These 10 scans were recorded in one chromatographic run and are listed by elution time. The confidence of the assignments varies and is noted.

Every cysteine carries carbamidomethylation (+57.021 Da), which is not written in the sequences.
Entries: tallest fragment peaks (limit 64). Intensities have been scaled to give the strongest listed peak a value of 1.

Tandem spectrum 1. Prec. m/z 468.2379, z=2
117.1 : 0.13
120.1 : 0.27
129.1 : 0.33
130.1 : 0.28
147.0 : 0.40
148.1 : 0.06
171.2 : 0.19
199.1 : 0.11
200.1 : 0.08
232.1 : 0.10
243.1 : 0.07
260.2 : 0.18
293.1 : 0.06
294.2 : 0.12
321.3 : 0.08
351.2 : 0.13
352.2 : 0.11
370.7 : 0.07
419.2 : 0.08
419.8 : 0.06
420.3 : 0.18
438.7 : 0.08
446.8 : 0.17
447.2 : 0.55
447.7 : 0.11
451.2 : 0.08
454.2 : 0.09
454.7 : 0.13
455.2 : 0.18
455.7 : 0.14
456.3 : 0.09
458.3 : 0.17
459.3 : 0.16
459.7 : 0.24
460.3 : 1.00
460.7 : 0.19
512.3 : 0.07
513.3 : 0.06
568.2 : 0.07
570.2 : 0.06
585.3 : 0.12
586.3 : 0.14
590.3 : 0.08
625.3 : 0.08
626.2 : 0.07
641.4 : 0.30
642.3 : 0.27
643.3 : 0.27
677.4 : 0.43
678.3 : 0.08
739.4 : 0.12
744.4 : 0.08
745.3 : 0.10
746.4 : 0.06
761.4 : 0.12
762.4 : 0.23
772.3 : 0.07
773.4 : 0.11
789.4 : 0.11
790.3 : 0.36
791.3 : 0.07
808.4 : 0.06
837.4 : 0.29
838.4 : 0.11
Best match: [+43.0058]-RQQEGFK - 0.75
Labelled peaks: 147.0 is y1; 129.1 is y1-H2O; 120.1 is Imm-F; 351.2 is y3; 585.3 is b4; 294.2 is y2; 789.4 is b6; 590.3 is y5-H2O; 625.3 is b5-NH3; 772.3 is b6-NH3; 568.2 is b4-NH3

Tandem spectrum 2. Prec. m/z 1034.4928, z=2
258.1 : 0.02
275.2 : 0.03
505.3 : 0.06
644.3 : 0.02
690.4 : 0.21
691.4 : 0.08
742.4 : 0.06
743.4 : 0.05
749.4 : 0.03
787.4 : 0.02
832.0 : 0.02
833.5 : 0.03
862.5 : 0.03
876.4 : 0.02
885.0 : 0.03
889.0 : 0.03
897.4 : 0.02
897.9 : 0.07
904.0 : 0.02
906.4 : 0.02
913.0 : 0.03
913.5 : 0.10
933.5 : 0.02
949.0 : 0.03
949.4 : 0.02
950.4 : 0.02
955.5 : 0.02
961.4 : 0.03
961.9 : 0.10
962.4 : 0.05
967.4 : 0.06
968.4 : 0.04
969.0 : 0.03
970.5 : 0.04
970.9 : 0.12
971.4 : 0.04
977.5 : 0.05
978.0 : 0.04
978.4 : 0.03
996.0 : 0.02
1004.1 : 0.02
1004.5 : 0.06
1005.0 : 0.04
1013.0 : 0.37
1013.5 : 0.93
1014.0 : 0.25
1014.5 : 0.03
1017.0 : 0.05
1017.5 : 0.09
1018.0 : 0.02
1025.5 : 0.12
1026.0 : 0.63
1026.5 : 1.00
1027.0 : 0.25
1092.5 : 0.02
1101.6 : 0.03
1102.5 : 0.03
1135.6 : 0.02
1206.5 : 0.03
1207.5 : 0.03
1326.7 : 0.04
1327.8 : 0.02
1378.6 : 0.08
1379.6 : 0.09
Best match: [+43.0058]-AEGGGGGGRPGAPAAGDGKTEQK - 0.85
Labelled peaks: 690.4 is y6; 1025.5 is parent-H2O 2+; 1379.6 is b17 iso1; 1378.6 is b17; 691.4 is y6 iso1; 505.3 is y4; 967.4 is b12; 742.4 is b9; 1004.5 is y10; 977.5 is y22 2+; 1326.7 is y14; 968.4 is b12 iso1; 913.0 is y21 2+; 1101.6 is y11; 862.5 is y8; 275.2 is y2; 1206.5 is b15; 1135.6 is b14; 933.5 is y9; 258.1 is y2-NH3; 949.4 is b12-H2O; 787.4 is y7-H2O; 1327.8 is y14 iso1

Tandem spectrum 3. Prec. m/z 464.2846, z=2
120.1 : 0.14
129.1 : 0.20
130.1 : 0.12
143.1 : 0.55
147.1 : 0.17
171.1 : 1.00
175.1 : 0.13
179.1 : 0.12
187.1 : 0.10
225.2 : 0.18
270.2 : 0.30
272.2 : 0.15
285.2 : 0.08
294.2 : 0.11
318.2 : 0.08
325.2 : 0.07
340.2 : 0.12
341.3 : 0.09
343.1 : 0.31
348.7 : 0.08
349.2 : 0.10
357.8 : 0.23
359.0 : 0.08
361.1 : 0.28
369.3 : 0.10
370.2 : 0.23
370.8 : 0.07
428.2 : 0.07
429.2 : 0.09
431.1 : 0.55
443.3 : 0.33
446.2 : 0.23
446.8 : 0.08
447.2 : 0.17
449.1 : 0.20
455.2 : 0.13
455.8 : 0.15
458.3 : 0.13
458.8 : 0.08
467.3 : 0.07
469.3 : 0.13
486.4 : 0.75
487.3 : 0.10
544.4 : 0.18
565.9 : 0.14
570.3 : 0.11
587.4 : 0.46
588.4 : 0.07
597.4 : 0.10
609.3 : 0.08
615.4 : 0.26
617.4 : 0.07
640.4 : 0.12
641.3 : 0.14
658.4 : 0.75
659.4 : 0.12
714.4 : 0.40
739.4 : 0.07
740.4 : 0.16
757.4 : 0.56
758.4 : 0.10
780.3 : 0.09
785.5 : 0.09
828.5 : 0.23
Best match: VAVATPAK[+43.0058]K - 0.90
Labelled peaks: 171.1 is b2; 486.4 is y4; 658.4 is y6; 757.4 is y7; 143.1 is a2; 587.4 is y5; 270.2 is b3; 828.5 is y8; 129.1 is y1-H2O; 147.1 is y1; 641.3 is y6-NH3; 469.3 is y4-NH3; 455.2 is parent-H2O 2+; 640.4 is y6-H2O; 659.4 is y6 iso1; 570.3 is y5-NH3; 294.2 is y5 2+; 758.4 is y7 iso1; 487.3 is y4 iso1; 318.2 is y2; 739.4 is y7-H2O; 588.4 is y5 iso1

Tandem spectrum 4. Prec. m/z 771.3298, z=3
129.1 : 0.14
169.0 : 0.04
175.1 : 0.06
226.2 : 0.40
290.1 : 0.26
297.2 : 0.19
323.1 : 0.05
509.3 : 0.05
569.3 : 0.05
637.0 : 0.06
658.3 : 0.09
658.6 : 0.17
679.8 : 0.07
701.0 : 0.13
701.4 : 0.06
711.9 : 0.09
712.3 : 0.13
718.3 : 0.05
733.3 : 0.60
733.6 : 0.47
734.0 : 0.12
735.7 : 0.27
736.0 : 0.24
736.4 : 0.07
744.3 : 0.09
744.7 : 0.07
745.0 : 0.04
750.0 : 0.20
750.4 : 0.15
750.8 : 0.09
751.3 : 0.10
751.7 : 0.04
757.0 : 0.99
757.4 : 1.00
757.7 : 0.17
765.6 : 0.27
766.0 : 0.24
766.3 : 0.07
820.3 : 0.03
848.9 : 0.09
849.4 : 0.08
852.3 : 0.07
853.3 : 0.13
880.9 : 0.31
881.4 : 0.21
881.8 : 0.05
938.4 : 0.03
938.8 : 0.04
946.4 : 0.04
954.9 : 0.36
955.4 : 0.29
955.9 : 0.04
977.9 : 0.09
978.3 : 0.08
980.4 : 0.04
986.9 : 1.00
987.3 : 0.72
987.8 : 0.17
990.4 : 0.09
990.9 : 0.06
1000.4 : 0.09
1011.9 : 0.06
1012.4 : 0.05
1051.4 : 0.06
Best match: [+43.0058]-APKPDGPGGGPGGSHM[+15.9949]GGNYGDDR - 0.35; alternatively APK[+43.0058]PDGPGGGPGGSHM[+15.9949]GGNYGDDR - 0.25
Labelled peaks under the best match: 986.9 is y21 2+; 733.3 is y23 3+; 954.9 is b21 2+; 880.9 is y19 2+; 765.6 is parent-H2O 3+; 290.1 is y2; 750.0 is b17-H2O 2+; 658.6 is y21 3+; 853.3 is y8; 701.0 is y22 3+; 977.9 is y21-H2O 2+; 1000.4 is y9; 849.4 is a10; 852.3 is y18 2+; 766.3 is y16-H2O 2+; 175.1 is y1; 1011.9 is b22 2+; 718.3 is y14 2+; 569.3 is y10 2+; 323.1 is b3-NH3; 820.3 is b9; 938.4 is y20 2+

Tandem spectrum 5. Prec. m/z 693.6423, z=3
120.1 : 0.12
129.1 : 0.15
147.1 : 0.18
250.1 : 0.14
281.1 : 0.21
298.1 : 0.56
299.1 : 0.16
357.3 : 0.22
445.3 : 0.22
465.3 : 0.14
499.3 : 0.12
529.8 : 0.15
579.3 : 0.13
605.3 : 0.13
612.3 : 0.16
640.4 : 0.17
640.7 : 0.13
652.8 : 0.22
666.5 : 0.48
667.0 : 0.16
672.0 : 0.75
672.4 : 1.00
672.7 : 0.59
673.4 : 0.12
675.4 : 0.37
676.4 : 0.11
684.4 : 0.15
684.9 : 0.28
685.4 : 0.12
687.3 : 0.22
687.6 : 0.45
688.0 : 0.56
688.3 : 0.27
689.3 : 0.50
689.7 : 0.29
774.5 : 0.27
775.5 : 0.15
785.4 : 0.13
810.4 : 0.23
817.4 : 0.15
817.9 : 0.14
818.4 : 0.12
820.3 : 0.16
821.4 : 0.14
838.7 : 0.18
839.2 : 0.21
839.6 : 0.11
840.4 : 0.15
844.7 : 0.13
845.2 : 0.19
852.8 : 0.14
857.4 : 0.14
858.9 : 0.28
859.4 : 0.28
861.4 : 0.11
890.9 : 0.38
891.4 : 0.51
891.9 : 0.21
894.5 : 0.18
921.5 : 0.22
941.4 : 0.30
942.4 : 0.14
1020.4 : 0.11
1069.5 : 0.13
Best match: CHFCQSISHM[+15.9949]VASCPLK via the M+1 peak - 0.99
Labelled peaks: 298.1 is b2; 891.4 is y15 2+; 687.6 is parent-H2O 3+; 675.4 is y6; 774.5 is y7; 357.3 is y3; 652.8 is b10 2+; 921.5 is y8; 445.3 is b3; 147.1 is y1; 640.4 is y16 3+; 820.3 is b6; 129.1 is y1-H2O; 529.8 is y9 2+; 817.4 is y14 2+; 775.5 is y7 iso1; 579.3 is b9 2+; 605.3 is b4; 499.3 is y4-H2O; 120.1 is Imm-F; 861.4 is b14 2+; 1020.4 is b8; 676.4 is y6 iso1

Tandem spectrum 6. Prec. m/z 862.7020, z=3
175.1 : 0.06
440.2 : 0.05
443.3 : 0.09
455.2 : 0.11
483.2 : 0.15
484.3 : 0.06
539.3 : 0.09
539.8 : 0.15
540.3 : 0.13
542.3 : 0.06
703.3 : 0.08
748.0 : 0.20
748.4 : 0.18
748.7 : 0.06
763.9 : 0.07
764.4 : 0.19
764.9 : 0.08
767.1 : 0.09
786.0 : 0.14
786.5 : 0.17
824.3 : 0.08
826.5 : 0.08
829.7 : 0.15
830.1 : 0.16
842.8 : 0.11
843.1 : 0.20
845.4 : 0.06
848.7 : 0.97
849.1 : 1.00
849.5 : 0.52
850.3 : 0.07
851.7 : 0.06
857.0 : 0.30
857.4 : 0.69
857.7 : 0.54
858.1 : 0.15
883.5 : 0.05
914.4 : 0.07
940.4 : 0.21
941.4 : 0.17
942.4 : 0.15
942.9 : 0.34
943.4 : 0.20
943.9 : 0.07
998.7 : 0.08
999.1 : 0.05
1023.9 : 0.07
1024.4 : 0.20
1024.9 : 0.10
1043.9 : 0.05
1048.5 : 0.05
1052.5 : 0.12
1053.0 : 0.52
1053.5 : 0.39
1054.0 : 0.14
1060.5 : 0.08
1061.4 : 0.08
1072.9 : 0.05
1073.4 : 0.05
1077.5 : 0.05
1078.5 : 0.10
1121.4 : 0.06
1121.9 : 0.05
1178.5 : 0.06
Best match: [+43.0058]-GMGGHGYGGAGDASSGFHGGHFVHMR - 0.65
Labelled peaks: 942.9 is y19 2+; 857.0 is parent-H2O 3+; 940.4 is y8; 1024.4 is y20 2+; 748.0 is y22 3+; 483.2 is b5; 829.7 is y25 3+; 786.0 is y24 3+; 540.3 is b6; 1052.5 is y21 2+; 455.2 is a5; 443.3 is y3; 539.3 is y9 2+; 703.3 is b7; 1060.5 is b12 or y9-NH3; 826.5 is y6; 763.9 is y14 2+; 542.3 is y4; 484.3 is b5 iso1; 175.1 is y1; 1077.5 is y9; 883.5 is y7

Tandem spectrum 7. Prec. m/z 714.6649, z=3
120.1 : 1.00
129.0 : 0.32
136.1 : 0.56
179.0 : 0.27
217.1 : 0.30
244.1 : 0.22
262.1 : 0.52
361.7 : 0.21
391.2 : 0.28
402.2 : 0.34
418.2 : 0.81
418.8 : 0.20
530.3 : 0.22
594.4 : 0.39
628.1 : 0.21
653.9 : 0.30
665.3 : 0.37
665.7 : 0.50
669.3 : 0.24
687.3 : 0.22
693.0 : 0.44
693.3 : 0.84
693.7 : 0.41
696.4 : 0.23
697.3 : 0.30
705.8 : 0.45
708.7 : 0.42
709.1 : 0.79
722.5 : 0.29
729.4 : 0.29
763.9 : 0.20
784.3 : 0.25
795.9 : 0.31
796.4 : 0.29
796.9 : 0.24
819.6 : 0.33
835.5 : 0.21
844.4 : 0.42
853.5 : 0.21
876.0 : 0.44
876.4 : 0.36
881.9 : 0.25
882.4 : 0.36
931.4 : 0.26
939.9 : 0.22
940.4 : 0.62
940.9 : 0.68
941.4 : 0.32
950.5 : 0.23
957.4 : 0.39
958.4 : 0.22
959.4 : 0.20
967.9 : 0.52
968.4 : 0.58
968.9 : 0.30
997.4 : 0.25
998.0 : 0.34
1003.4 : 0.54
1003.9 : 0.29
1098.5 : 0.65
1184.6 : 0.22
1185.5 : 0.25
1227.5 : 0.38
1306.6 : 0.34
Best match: FNECGHVLYADIKM[+15.9949]ENGK via the M+1 peak - 0.99
Labelled peaks: 120.1 is Imm-F; 418.2 is y7 2+; 940.9 is y16 2+; 136.1 is Imm-Y; 262.1 is b2; 876.0 is y15 2+; 708.7 is parent-H2O 3+; 844.4 is b7; 957.4 is b8; 594.4 is y5; 665.3 is y17 3+; 1306.6 is b11; 129.0 is y1-H2O; 795.9 is y14 2+; 653.9 is b11 2+; 722.5 is y6; 391.2 is b3; 997.4 is y17 2+; 950.5 is y8; 244.1 is b2-H2O; 1184.6 is y10; 958.4 is b8 iso1; 835.5 is y7; 361.7 is y6 2+

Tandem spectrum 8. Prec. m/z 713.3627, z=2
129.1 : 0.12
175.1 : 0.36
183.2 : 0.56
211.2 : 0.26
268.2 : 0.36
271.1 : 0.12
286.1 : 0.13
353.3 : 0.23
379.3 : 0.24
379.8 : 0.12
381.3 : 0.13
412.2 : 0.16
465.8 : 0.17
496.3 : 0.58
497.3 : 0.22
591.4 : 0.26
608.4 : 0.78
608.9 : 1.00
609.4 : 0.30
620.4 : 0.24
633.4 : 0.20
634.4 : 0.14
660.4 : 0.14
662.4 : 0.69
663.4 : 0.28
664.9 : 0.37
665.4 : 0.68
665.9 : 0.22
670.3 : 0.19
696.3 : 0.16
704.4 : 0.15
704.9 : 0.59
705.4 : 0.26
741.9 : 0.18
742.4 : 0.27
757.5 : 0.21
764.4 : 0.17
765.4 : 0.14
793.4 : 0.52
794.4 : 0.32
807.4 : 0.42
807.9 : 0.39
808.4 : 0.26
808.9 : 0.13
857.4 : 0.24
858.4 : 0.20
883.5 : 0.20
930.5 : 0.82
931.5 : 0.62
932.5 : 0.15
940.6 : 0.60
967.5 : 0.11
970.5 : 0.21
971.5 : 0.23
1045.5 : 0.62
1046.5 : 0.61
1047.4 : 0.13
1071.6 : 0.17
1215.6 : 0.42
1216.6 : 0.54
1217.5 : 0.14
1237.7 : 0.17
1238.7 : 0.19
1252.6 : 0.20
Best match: PLGLDHMASSIER - 0.99
Labelled peaks: 930.5 is y8; 608.4 is y11 2+; 662.4 is y6; 1045.5 is y9; 931.5 is y8 iso1; 496.3 is b5; 183.2 is a2; 793.4 is y7; 1215.6 is y11; 664.9 is y12 2+; 268.2 is b3; 175.1 is y1; 794.4 is y7 iso1; 663.4 is y6 iso1; 591.4 is y5; 211.2 is b2; 353.3 is a4; 497.3 is b5 iso1; 633.4 is b6; 465.8 is y8 2+; 764.4 is b7; 704.4 is parent-H2O 2+; 286.1 is y2-H2O; 381.3 is b4

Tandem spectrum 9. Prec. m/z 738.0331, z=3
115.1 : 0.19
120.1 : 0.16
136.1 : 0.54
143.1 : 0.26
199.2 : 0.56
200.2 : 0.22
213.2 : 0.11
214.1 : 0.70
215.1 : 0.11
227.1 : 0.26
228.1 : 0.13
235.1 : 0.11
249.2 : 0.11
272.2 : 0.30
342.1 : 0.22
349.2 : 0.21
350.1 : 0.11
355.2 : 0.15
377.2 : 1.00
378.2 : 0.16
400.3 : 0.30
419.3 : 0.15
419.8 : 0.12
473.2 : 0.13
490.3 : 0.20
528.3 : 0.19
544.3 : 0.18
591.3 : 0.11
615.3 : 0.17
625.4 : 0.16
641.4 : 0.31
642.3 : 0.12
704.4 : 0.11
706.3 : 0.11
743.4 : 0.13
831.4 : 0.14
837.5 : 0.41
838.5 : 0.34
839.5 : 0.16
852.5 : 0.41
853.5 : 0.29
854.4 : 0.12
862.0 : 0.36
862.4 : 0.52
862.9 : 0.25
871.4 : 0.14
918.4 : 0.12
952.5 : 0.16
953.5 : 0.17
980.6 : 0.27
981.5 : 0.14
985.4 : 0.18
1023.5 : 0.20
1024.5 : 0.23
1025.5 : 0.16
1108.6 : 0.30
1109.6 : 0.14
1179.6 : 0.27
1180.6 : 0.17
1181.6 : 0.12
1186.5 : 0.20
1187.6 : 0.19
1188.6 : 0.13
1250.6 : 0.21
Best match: [+43.0058]-VAYIPDEMAAQQNPLQQPR - 0.90
Labelled peaks: 377.2 is b3; 214.1 is b2; 136.1 is Imm-Y; 852.5 is y7; 862.0 is y15 2+; 641.4 is y5; 272.2 is y2; 1108.6 is y9; 400.3 is y3; 980.6 is y8; 1179.6 is y10; 143.1 is b1; 349.2 is a3; 1250.6 is y11; 490.3 is b4; 115.1 is a1; 528.3 is y4; 1180.6 is y10 iso1; 378.2 is b3 iso1; 981.5 is y8 iso1; 831.4 is b7; 1109.6 is y9 iso1; 918.4 is y16 2+; 642.3 is y5 iso1

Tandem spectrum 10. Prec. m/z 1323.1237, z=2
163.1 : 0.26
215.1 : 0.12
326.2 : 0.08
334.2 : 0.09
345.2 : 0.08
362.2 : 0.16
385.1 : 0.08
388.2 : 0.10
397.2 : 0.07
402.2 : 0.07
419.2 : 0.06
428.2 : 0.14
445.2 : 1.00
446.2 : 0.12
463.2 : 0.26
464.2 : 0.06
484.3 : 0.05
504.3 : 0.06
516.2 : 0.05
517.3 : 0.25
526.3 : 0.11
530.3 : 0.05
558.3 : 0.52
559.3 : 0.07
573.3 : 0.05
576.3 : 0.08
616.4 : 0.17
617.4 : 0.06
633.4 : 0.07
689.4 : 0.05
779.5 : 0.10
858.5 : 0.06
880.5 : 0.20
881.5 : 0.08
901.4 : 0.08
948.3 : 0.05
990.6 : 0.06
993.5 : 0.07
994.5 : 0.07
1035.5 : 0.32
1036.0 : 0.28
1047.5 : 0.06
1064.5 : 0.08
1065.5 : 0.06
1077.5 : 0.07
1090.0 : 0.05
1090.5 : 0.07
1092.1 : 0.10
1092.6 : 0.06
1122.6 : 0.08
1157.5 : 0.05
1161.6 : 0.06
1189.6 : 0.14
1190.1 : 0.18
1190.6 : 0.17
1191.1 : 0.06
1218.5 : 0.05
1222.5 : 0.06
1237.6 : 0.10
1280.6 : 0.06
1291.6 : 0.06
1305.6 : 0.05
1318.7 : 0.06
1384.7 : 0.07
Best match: [+43.0058]-GNFTLPEVAECFDEITYVELQK - 0.90
Labelled peaks: 445.2 is b4-H2O; 558.3 is b5-H2O; 1035.5 is y17 2+; 463.2 is b4; 517.3 is y4; 880.5 is y7; 616.4 is y5; 362.2 is b3; 215.1 is b2; 1092.1 is y18 2+; 1237.6 is y10; 779.5 is y6; 388.2 is y3; 334.2 is a3; 901.4 is b8; 1122.6 is y9; 576.3 is b5; 881.5 is y7 iso1; 345.2 is b3-NH3; 1384.7 is y11; 993.5 is y8; 617.4 is y5 iso1; 464.2 is b4 iso1

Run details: Organism of origin: Homo sapiens. Cleavage enzyme: trypsin. How were the spectra acquired? On Orbitrap Fusion Lumos, using HCD. The fragment scans are low resolution (about ±0.5 m/z).